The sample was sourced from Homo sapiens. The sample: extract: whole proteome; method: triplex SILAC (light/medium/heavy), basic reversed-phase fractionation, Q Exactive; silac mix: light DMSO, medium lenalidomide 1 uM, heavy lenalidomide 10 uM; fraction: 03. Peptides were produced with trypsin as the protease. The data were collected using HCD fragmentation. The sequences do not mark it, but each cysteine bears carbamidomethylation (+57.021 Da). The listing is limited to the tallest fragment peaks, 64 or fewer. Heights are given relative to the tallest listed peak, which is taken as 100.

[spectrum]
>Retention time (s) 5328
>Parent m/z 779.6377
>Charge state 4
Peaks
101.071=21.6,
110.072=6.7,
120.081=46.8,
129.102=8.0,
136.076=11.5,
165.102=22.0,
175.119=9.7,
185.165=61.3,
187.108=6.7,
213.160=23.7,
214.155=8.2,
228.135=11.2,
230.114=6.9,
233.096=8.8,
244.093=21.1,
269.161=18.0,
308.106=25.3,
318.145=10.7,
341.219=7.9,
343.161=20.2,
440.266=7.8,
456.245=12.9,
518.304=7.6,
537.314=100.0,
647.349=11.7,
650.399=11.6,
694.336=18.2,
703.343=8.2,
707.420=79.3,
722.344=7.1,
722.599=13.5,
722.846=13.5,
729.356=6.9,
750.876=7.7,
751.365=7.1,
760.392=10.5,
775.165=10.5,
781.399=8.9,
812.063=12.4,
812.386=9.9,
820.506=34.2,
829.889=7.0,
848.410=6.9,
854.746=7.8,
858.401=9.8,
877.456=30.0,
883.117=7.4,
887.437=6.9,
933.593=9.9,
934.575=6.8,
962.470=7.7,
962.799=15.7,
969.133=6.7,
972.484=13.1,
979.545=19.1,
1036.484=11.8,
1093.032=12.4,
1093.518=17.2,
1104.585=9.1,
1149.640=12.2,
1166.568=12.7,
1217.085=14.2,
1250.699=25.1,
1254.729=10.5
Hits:
1. LVQDVQTFIENLGHDCAANIVMENTKR: 0.99
Modified residues: only the fixed ones | Mass error: -0.3 ppm | Explained intensity: 34% | Taxon: Homo sapiens
Ions assigned: 185.17 [a2], 120.08 [imm. F], 877.46 [y7], 213.16 [b2], 101.07 [imm. Q], 343.16 [int(VQD)], 1217.09 [y21^2], 456.25 [b4], 1166.57 [y20^2], 1093.03 [y19^2], 1036.48 [y18^2], 647.35 [y5], 858.40 [y15^2], 175.12 [y1], 1104.59 [y9], 341.22 [b3], 518.30 [y4], 751.37 [y26^4], 829.89 [y14^2], 887.44 [y23^3], 110.07 [imm. H]